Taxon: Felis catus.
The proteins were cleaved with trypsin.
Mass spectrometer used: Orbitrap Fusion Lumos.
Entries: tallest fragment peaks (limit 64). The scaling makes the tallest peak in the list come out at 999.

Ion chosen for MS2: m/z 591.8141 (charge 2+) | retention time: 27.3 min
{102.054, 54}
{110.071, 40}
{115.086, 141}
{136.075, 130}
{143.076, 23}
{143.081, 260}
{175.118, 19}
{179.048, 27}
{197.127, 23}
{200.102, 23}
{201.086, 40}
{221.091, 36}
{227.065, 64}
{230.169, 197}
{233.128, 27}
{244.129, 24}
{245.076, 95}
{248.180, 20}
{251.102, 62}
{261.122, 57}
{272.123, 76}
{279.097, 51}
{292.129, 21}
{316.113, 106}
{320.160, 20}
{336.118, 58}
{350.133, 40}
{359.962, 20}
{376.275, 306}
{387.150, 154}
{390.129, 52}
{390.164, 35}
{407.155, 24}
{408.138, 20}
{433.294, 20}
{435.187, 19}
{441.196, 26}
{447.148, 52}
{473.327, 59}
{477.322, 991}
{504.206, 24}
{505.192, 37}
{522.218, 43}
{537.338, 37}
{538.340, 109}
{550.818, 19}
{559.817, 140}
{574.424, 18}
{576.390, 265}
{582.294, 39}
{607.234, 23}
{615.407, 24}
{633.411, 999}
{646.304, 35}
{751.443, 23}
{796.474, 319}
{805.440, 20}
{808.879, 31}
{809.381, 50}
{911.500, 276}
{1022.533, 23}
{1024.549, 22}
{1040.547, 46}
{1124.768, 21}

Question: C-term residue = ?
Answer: Lysine (K)

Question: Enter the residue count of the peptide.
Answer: It has 9 residues.

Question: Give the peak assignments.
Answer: y1 +K(tmt) 376.275 | y2 +T 477.322 | y3 +V 576.390 | y4 +G 633.411 | y5 +Y 796.474 | y6 +D 911.500 | y7 +E 1040.547 | b2 +AA 143.081 | b3 +E 272.123 | b4 +D 387.150 | b6 +YG 607.234 | y4-H2O 615.407 | y7-H2O 1022.533 | a2 115.086 | a3 244.129 | internal AE 201.086 | internal YG 221.091 | internal ED-H2O 227.065 | internal ED 245.076 | internal DY-CO 251.102 | internal DY 279.097 | internal AED 316.113 | internal YGV 320.160 | internal DYG 336.118 | internal EDY-H2O 390.129 | internal EDY 408.138 | internal DYGV 435.187 | imm(E) 102.054 | imm(Y) 136.075 | tag ion 230.169

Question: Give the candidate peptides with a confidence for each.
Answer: AAEDYGVTK(tmt)
Probability correct: 99%

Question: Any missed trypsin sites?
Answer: There are none.

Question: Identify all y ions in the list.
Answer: y1, y2, y3, y4, y5, y6 and y7.

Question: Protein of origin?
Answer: Transgelin (TAGLN, A0ABI8ADB1), residues 129 to 137.

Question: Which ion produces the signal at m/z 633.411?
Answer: The peak at m/z 633.411 comes from y4, that is, the last 4 residues (GVTK), charge 1+.